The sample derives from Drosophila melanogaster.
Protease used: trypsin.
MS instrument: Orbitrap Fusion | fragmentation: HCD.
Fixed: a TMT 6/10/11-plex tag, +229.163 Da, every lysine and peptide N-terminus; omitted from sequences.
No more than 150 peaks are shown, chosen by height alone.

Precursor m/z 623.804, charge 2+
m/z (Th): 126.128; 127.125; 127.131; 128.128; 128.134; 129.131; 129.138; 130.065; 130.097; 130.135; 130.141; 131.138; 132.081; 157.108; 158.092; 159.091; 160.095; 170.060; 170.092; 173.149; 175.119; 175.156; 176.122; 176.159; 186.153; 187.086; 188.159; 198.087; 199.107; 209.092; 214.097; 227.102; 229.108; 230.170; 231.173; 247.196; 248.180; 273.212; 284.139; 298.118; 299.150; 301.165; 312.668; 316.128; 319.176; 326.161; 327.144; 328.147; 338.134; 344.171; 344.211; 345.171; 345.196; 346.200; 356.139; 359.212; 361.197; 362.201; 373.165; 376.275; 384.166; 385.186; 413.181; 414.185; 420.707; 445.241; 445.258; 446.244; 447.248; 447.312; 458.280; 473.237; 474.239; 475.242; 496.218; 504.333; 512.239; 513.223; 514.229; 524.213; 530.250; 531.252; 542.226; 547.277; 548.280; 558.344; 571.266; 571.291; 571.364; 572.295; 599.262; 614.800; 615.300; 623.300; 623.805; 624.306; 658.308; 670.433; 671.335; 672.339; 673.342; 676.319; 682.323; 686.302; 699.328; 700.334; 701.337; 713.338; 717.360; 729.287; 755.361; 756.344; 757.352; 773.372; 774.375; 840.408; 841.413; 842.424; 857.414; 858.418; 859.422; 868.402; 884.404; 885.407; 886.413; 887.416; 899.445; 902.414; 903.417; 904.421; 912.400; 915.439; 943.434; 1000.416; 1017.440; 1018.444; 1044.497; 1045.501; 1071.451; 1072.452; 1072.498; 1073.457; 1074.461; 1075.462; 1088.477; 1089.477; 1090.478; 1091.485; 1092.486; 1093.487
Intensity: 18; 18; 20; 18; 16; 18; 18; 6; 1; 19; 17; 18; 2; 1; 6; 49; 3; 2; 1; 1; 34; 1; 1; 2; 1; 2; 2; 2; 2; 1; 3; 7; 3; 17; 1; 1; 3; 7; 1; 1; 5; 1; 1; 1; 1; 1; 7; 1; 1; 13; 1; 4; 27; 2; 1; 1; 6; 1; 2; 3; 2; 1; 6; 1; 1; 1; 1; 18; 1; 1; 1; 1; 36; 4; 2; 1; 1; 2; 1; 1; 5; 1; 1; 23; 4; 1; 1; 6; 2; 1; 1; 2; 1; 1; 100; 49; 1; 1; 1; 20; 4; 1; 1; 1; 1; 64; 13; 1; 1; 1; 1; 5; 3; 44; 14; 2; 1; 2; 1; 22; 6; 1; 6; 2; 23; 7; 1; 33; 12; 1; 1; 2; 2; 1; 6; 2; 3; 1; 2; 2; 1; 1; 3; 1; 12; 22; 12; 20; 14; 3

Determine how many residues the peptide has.
Length: 7 residues.

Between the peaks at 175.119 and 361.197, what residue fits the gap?
The residue matching the gap of 186.078 is tryptophan (W), residue mass 186.079.

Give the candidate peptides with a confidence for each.
DEPEWWR [near certain]

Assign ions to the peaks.
y1 175.119 | y2 361.197 | y3 547.277 | y4 676.319 | y5 773.372 | y6 902.414 | b1 345.196 | b2 474.239 | b3 571.291 | b4 700.334 | b5 886.413 | b6 1072.498 | y1-H2O 157.108 | y1-NH3 158.092 | y2-NH3 344.171 | y3-NH3 530.250 | y4-H2O 658.308 | y5-H2O 755.361 | y5-NH3 756.344 | y6-H2O 884.404 | b4-H2O 682.323 | b5-H2O 868.402 | a2 446.244 | a4 672.339 | a5 858.418 | a6 1044.497 | precursor-H2O 2+ 614.800 | precursor 2+ 623.805 | int EP-CO 199.107 | int EP-H2O 209.092 | int EP 227.102 | int EW-H2O 298.118 | int EW 316.128 | int WW-CO 345.171 | int WW 373.165 | int PEW 413.181 | int EPEW 542.226 | int PEWW 599.262 | W immonium 159.091 | cleaved tag 230.170 | reporter ion 126.128 | reporter ion 127.125 | reporter ion 127.131 | reporter ion 128.128 | reporter ion 128.134 | reporter ion 129.131 | reporter ion 129.138 | reporter ion 130.135 | reporter ion 130.141 | reporter ion 131.138 | W immonium M+1 160.095 | y1 M+1 176.122 | cleaved tag M+1 231.173 | b1 M+1 346.200 | y2 M+1 362.201 | int PEW M+1 414.185 | a2 M+1 447.248 | b2 M+1 475.242 | y3-NH3 M+1 531.252 | y3 M+1 548.280 | b3 M+1 572.295 | precursor-H2O 2+ M+1 615.300 | precursor 2+ M+1 624.306 | a4 M+1 673.342 | b4 M+1 701.337 | y5-NH3 M+1 757.352 | y5 M+1 774.375 | a5 M+1 859.422 | y6-H2O M+1 885.407 | b5 M+1 887.416 | y6 M+1 903.417 | y6 M+2 904.421 | a6 M+1 1045.501

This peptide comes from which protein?
Dynamin associated protein 160, isoform D (Dap160, M9ND00), residues 1054 to 1060 (other genes whose proteins hold it: 1).

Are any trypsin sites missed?
No.

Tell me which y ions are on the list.
y1, y2, y3, y4, y5 and y6.

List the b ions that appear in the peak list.
b1, b2, b3, b4, b5 and b6.